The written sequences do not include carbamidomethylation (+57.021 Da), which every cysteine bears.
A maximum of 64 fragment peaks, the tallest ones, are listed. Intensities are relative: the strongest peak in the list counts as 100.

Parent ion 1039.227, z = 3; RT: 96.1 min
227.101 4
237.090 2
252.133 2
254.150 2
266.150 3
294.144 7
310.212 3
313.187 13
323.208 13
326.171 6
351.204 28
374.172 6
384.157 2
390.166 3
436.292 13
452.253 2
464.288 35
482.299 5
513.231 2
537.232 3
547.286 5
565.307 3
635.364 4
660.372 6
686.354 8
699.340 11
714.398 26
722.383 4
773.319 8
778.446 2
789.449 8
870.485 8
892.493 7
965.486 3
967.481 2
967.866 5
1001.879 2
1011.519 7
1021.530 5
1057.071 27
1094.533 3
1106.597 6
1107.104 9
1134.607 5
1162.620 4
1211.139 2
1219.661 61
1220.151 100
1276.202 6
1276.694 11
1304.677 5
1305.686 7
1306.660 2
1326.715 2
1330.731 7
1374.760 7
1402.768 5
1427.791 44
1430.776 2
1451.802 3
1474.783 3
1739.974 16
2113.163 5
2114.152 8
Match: (ac)-ATPGPVIPEVPFEPSKPPVIEGLSPTVYR
Estimated probability: 90%
Runners-up: none found
Modifications: acetylation on the N-terminus; Formula: C146H227N33O42; Matched intensity: 68%; Bonds covered: 14 of 28
Assignments:
  722.383 y6
  892.493 y8
  1021.530 y9
  1134.607 y10
  1330.731 y12
  1427.791 y13
  714.398 y13²⁺
  778.446 y14²⁺
  1739.974 y16
  870.485 y16²⁺
  2113.163 y19
  1057.071 y19²⁺
  1106.597 y20²⁺
  1219.661 y22²⁺
  1276.202 y23²⁺
  1402.768 y26²⁺
  967.866 y27³⁺
  565.307 b6
  1162.620 y21-NH3²⁺
  1211.139 y22-NH3²⁺
  294.144 b3-H2O
  547.286 b6-H2O
  660.372 b7-H2O
  227.101 PE internal
  252.133 PGP internal
  254.150 GPV internal
  310.212 PVI internal
  313.187 PSK internal
  323.208 KPP internal
  326.171 PEV internal
  351.204 PGPV internal
  374.172 PFE internal
  464.288 PGPVI internal
  686.354 PFEPSK internal
  699.340 PEVPFE internal
  1107.104 y20²⁺ 13C
  1276.694 y23²⁺ 13C
  2114.152 y19 13C

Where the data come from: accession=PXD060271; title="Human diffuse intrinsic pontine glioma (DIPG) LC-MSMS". The origin of the sample is Homo sapiens. Enzyme: trypsin. Run on Q Exactive HF, fragmented with HCD.